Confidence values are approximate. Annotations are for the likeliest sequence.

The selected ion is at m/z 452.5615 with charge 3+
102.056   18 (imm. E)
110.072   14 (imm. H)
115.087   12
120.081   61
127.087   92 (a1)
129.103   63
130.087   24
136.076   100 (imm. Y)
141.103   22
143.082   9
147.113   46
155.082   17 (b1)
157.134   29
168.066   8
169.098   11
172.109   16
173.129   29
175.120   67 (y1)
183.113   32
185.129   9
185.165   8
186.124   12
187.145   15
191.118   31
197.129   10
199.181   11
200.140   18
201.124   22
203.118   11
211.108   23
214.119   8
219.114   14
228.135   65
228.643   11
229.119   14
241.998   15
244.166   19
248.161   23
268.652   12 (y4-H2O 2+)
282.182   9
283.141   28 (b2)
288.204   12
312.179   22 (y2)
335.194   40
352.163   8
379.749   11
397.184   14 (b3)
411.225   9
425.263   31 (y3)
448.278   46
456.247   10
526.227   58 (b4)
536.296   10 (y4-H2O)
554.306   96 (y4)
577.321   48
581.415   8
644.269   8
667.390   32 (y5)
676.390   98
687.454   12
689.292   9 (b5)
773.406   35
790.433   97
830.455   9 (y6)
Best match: [Carbamidomethyl]-PQNEYIELHR
Estimated confidence: 90%
PTMs: carbamidomethylation on the N-terminus | Chemical formula: C59H90N18O19 | Mass error: -0.2 ppm | Intensity explained: 35% | Backbone bonds with an ion: 9 of 9 | Source protein: Ribosome biogenesis protein NSA2 homolog (Nsa2, Q9CR47) | Protein positions: 2-11 | Neutral mass: 1354.663 Da

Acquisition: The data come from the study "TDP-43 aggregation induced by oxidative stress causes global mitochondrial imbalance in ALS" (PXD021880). Sample species: Mus musculus. Proteolysis was carried out with trypsin. Run on Q Exactive HF. Where isotope peaks gave a fragment's charge, it was converted to its singly charged m/z.